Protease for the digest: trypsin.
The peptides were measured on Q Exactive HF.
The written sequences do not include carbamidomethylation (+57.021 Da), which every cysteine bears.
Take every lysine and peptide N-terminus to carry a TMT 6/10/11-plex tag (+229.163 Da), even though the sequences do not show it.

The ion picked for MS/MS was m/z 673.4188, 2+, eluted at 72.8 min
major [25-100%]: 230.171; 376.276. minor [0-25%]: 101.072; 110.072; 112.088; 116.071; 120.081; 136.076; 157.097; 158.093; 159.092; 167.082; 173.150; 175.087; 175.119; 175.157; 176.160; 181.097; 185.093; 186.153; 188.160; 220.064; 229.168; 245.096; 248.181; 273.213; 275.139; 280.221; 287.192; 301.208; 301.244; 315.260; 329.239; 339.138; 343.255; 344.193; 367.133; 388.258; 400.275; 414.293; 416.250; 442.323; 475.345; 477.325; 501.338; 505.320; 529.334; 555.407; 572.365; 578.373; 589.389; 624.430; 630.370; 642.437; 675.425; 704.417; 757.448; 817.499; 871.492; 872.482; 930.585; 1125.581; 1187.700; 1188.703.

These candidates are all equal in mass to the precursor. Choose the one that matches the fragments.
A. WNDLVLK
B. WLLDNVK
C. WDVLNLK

B
Count of matched b and y ions: 3 for A, 10 for B and 3 for C.

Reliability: near certain, 99%
Peak labels:
- y1, 376.276
- y2, 475.345
- y3, 589.389
- y4, 704.417
- y5, 817.499
- y6, 930.585
- b1, 416.250
- b2, 529.334
- b4, 757.448
- b5, 871.492
- y3-NH3, 572.365
- a1, 388.258
- a2, 501.338
- W immonium, 159.092
- cleaved tag, 230.171